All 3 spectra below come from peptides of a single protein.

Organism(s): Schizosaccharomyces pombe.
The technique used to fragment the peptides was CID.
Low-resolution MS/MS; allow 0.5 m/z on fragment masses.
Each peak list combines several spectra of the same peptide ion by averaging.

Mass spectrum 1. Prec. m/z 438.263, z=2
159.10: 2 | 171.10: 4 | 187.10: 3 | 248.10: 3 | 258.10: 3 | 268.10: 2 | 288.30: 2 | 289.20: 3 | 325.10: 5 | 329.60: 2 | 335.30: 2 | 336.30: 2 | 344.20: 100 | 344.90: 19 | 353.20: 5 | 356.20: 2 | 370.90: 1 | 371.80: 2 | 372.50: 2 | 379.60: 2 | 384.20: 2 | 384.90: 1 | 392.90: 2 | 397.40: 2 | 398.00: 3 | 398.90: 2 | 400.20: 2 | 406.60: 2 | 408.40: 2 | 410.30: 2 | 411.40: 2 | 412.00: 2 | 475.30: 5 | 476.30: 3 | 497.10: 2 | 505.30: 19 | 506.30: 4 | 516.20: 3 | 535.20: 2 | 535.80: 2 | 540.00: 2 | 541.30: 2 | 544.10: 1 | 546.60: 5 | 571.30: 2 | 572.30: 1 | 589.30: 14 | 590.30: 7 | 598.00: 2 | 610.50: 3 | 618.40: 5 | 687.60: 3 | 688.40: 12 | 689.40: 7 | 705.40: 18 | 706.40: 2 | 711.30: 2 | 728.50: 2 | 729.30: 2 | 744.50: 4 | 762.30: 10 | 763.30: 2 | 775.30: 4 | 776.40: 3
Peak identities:
  248.10 y_2 +TK
  505.30 y_5 +SGI
  618.40 y_6 +I
  705.40 y_7 +S
  762.30 y_8 +G
  171.10 b_2 +LG
  258.10 b_3 +S
  400.20 y_4-H2O
  688.40 y_7-NH3
  744.50 y_8-H2O
  344.20 y_3-NH3 or y_7-H2O++
  506.30 y_5 13C
  689.40 y_7-NH3 13C
  706.40 y_7 13C
  763.30 y_8 13C
Peptide call: LGSISGITK (99%)

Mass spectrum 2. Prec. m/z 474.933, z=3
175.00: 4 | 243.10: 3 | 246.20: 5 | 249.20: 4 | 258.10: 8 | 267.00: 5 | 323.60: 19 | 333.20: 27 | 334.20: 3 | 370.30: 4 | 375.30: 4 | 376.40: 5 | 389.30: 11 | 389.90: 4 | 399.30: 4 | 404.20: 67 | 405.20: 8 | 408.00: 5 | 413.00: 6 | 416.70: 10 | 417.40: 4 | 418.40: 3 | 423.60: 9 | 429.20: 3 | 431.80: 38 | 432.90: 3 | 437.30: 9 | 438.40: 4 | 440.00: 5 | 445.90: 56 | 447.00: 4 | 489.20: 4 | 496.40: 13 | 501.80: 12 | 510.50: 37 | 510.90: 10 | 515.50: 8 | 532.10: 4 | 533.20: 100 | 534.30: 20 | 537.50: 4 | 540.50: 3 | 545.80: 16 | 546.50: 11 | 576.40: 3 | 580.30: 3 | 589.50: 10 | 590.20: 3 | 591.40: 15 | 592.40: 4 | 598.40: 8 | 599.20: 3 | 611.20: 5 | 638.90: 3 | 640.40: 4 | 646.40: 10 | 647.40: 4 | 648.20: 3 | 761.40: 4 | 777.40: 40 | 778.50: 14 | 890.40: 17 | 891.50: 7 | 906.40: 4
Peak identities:
  175.00 y_1 +R
  246.20 y_2 +A
  333.20 y_3 +S
  404.20 y_4 +A
  533.20 y_5 +E
  646.40 y_6 +I
  323.60 y_6++
  416.70 y_7++ +W
  598.40 y_10++ +HLL
  591.40 b_5
  777.40 b_6 +W
  389.30 b_6++
  890.40 b_7 +I
  445.90 b_7++
  510.50 b_8++ +E
  545.80 b_9++ +A
  589.50 b_10++ or y_10-H2O++
  405.20 y_4 13C
  534.30 y_5 13C
  592.40 b_5 13C
  647.40 y_6 13C
  778.50 b_6 13C
  891.50 b_7 13C
Peptide call: NLHLLWIEASAR (99%)

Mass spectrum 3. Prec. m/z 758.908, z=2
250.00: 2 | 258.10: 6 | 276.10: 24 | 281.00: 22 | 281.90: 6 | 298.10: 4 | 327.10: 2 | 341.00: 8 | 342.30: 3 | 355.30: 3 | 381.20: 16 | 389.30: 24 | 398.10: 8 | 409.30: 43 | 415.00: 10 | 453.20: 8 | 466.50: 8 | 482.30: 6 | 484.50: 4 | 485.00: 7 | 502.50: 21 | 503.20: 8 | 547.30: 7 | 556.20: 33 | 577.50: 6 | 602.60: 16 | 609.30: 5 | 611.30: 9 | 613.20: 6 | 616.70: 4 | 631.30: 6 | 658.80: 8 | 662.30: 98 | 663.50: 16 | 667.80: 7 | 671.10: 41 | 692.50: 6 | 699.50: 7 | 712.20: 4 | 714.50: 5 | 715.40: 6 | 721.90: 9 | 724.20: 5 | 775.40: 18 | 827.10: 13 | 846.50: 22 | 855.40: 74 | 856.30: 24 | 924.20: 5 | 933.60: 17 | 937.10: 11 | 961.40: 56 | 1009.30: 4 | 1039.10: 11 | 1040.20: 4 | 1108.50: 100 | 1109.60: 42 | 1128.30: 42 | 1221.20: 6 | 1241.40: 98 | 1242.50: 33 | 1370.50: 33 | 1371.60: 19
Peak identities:
  276.10 y_2 +EK
  389.30 y_3 +L
  502.50 y_4 +L
  662.30 y_5 +C(cam)
  775.40 y_6 +I
  846.50 y_7 +A
  961.40 y_8 +D
  1108.50 y_9 +F
  611.30 y_10++ +I
  667.80 y_11++ +L
  409.30 b_4
  556.20 b_5 +F
  671.10 b_6 +D
  855.40 b_8 +AI
  1128.30 b_10 +C(cam)L
  1241.40 b_11 +L
  1370.50 b_12 +E
  258.10 y_2-H2O
  658.80 y_11-H2O++
  724.20 b_7-H2O
  381.20 a_4
  856.30 b_8 13C
  1109.60 y_9 13C
  1242.50 b_11 13C
  1371.60 b_12 13C
Peptide call: Q(pyro)ALIFDAIC(cam)LLEK (99%)

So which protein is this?
N-terminal acetyltransferase B complex subunit arm1 (arm1, Q9Y809).

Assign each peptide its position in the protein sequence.
NLHLLWIEASAR (263-274), QALIFDAICLLEK (415-427), LGSISGITK (742-750).

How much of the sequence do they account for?
4%, that is 34 of 811 residues.